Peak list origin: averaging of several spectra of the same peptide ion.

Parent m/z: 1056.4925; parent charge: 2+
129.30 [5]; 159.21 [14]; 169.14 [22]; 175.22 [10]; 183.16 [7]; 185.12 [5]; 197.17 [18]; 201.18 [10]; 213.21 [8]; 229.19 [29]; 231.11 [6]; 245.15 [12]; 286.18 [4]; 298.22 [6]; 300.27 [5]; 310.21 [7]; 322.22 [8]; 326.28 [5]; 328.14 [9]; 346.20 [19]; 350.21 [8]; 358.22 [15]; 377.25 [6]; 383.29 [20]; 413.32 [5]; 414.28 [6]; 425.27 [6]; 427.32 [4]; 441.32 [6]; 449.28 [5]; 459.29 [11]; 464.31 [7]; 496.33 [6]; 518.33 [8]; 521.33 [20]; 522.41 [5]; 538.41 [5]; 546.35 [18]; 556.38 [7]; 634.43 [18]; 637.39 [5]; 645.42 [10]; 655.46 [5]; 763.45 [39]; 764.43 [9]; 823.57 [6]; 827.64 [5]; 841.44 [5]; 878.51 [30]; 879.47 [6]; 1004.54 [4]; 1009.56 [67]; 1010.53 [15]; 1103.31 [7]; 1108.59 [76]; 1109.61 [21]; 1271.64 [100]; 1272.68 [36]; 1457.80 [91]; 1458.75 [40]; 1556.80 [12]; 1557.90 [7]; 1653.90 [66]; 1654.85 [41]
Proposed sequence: IDETPVWYVMDELGSAMR, firm, 99%
Molecular formula: C93H142N22O30S2 | Theoretical neutral mass: 2110.9704 Da | Bond coverage: 15 of 17
Explained peaks:
| m/z | ion |
|---|---|
| 159.21 | W immonium |
| 175.22 | y1 |
| 201.18 | a2 |
| 229.19 | b2 |
| 358.22 | b3 |
| 377.25 | y3 |
| 441.32 | b4-H2O |
| 459.29 | b4 |
| 464.31 | y4 |
| 496.33 | y9-H2O^2 |
| 521.33 | y5 |
| 522.41 | y5 M+1 |
| 538.41 | b5-H2O |
| 556.38 | b5 |
| 634.43 | y6 |
| 637.39 | b6-H2O |
| 655.46 | b6 |
| 763.45 | y7 |
| 764.43 | y7 M+1 |
| 823.57 | b7-H2O |
| 827.64 | y14^2 |
| 841.44 | b7 |
| 878.51 | y8 |
| 879.47 | y8 M+1 |
| 1004.54 | b8 |
| 1009.56 | y9 |
| 1010.53 | y9 M+1 |
| 1108.59 | y10 |
| 1109.61 | y10 M+1 |
| 1271.64 | y11 |
| 1272.68 | y11 M+1 |
| 1457.80 | y12 |
| 1458.75 | y12 M+1 |
| 1556.80 | y13 |
| 1557.90 | y13 M+1 |
| 1653.90 | y14 |
| 1654.85 | y14 M+1 |

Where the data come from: Sample from Zea mays. Fragment ions were generated by HCD. MS2 resolution: low (0.5 m/z tolerance).